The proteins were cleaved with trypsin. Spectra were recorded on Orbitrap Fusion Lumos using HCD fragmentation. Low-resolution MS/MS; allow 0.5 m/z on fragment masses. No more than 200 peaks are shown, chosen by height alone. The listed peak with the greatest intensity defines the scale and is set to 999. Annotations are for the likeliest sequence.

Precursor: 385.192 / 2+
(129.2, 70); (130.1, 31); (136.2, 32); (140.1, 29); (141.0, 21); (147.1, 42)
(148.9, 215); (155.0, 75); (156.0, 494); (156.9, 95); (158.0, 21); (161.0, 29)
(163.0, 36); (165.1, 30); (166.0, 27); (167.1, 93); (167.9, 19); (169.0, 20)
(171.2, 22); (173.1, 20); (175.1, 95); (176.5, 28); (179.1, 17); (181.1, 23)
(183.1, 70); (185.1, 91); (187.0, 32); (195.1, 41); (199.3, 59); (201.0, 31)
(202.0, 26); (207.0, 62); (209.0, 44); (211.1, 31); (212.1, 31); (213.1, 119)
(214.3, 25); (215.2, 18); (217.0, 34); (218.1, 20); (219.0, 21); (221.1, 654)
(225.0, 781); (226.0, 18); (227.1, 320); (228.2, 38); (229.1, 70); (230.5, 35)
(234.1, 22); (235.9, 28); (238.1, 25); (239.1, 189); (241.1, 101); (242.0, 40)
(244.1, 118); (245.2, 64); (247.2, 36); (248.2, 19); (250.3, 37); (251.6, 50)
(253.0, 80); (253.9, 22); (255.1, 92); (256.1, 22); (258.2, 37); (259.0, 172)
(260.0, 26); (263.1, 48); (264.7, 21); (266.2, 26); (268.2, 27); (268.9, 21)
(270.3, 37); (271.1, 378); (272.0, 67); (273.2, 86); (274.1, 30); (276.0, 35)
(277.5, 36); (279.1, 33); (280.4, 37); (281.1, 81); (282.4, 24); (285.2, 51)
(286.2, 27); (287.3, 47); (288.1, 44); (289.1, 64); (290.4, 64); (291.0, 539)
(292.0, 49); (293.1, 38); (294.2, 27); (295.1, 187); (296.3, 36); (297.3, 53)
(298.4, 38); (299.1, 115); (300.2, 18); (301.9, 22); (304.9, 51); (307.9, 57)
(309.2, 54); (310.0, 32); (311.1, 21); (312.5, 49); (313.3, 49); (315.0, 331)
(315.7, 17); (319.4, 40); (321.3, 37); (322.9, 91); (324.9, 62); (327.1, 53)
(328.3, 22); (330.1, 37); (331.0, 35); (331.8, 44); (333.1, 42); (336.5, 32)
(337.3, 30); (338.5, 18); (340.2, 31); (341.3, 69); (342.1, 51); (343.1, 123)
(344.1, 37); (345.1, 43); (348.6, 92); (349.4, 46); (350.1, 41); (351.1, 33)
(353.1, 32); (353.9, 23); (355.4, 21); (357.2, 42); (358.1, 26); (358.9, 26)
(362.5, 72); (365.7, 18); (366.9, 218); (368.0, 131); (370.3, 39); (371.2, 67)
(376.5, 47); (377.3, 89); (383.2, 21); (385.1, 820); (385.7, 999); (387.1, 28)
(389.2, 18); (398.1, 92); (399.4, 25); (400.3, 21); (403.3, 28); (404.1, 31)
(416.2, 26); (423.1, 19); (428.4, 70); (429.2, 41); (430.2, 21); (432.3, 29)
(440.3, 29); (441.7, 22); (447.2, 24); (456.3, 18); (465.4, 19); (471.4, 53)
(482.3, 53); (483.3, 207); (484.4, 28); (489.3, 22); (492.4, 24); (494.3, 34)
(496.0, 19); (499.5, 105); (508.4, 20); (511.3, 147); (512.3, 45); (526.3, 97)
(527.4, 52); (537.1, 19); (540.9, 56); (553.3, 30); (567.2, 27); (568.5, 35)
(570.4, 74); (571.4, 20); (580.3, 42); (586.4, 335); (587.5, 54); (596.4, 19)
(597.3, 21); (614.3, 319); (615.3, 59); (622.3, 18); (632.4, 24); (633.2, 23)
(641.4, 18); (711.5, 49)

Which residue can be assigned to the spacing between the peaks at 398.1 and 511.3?
Between the peaks lies a gap of 113.2, matching leucine or isoleucine (L/I), for which the residue mass is 113.1.

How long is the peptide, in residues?
Peptide length = 7 residues.

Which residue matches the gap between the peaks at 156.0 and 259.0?
The gap comes to 103.0. The residue that fits is cysteine (C), residue mass 103.0.

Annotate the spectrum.
156.0: y1
227.1: b2-17
241.1: y2-18
244.1: b2
259.0: y2
341.3: b3
398.1: b4
511.3: b5
512.3: b5 13C
526.3: y5
614.3: b6
615.3: b6 13C

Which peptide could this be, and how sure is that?
SRPGLCH [high, 90%]

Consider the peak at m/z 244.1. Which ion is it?
Ion: b2. m/z: 244.1. Corresponds to the first 2 residues (SR), charge 1+.

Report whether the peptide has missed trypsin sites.
Zero missed sites.

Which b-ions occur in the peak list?
b2, b3, b4, b5 and b6.

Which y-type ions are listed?
y1, y2 and y5.